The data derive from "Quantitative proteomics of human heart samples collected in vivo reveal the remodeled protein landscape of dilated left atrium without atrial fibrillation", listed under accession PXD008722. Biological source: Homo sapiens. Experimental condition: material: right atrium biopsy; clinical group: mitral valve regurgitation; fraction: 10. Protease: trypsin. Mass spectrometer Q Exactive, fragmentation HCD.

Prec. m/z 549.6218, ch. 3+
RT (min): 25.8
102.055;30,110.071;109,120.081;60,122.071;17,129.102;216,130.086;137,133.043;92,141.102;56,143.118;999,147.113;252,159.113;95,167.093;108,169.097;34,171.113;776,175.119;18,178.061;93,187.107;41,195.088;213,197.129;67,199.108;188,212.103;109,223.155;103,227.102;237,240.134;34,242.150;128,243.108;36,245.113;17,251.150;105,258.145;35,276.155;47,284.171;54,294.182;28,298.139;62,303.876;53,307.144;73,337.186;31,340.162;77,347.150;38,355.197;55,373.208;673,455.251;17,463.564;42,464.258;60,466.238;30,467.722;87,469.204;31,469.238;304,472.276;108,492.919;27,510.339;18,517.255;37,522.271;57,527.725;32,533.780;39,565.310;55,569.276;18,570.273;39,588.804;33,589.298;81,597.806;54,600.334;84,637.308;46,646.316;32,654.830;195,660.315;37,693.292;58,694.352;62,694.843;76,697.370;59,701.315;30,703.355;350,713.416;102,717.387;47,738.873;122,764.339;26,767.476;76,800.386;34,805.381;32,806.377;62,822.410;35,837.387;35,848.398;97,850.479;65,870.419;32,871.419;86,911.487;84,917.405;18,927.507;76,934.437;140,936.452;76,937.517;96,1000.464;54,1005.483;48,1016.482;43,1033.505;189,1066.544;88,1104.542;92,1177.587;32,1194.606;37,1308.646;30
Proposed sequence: GLAPNQESHLQVPEK, probability 99%
Formula: C71H115N21O24
Calculated monoisotopic mass: 1645.8424 Da
Precursor mass error: +0.7 ppm
Share of listed intensity explained: 71%
Order not shown by the fragments: G1-L2
Identified fragments: 143.118 a2 | 171.113 b2 | 373.208 y3 | 703.355 y12++ | 469.238 y12+++ | 147.113 y1 | 227.102 int PE | 129.102 y1-H2O | 654.830 y11++ | 199.108 int PE-CO | 934.437 b9 | 130.086 y1-NH3 | 242.150 b3 | 738.873 y13++ | 212.103 int PN | 110.071 H immonium | 472.276 y4 | 251.150 int HL | 223.155 int HL-CO | 713.416 y6 | 937.517 y8 | 1066.544 y9 | 467.722 b9++ | 600.334 y5 | 589.298 y10-NH3++ | 340.162 int PNQ | 694.843 y12-NH3++ | 197.129 int VP | 850.479 y7 | 694.352 y12-H2O++ | 693.292 int PNQESH | 141.102 int AP-CO | 355.197 y3-H2O | 597.806 y10++ | 276.155 y2 | 187.107 y3++ | 533.780 y9++ | 1194.606 y10 | 243.108 int NQ | 258.145 y2-H2O | 169.097 int AP | 588.804 y10-H2O++ | 1177.587 y10-NH3 | 646.316 y11-NH3++ | 469.204 int PNQE | 1308.646 y11 | 102.055 E immonium | 466.238 int SHLQ | 492.919 y13+++ | 917.405 b9-NH3 | 455.251 y4-NH3